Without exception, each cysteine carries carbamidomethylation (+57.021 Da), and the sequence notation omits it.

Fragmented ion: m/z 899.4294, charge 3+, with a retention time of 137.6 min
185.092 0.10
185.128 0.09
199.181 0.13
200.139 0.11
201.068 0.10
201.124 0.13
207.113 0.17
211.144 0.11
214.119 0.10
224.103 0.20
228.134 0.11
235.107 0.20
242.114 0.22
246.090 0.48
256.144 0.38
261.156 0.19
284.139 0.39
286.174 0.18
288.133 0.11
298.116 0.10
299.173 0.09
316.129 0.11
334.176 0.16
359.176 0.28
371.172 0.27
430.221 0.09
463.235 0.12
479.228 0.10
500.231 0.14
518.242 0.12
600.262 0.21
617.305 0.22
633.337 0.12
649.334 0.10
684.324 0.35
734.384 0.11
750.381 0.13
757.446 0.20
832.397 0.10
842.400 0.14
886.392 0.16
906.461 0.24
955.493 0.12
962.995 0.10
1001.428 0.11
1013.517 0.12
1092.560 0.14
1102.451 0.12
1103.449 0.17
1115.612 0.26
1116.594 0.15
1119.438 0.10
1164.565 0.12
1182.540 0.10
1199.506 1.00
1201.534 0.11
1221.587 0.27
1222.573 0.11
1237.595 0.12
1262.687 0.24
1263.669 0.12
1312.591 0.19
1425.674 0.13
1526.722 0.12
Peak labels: y5 (684.324) | y7 (886.392) | y9 (1102.451) | y10 (1199.506) | y10(2+) (600.262) | y11 (1312.591) | y12 (1425.674) | y13 (1526.722) | y14(2+) (832.397) | b2 (246.090) | b3 (359.176) | int. NLA (299.173) | y9 13C (1103.449)
Proposed peptide: MNLALFDLDHTLIPTDSDHEWGR
Conf.: 90%
Chemical formula: C119H178N32O38S
Calculated monoisotopic mass: 2695.2701 Da
Error: -1.4 ppm
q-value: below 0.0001
Protein: Phosphoserine phosphatase (serB2, Q1LJ90)
Protein's organism: Cupriavidus metallidurans
Measured neutral mass: 2695.266 Da

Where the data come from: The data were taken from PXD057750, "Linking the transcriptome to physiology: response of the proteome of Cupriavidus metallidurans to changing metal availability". The specimen is from Cupriavidus metallidurans CH34. Recorded for this sample: medium: Tris-buffered mineral salt medium with sodium gluconate. For digestion, trypsin was used. The mass spectrometer used was Orbitrap Exploris 480, with HCD as the fragmentation method.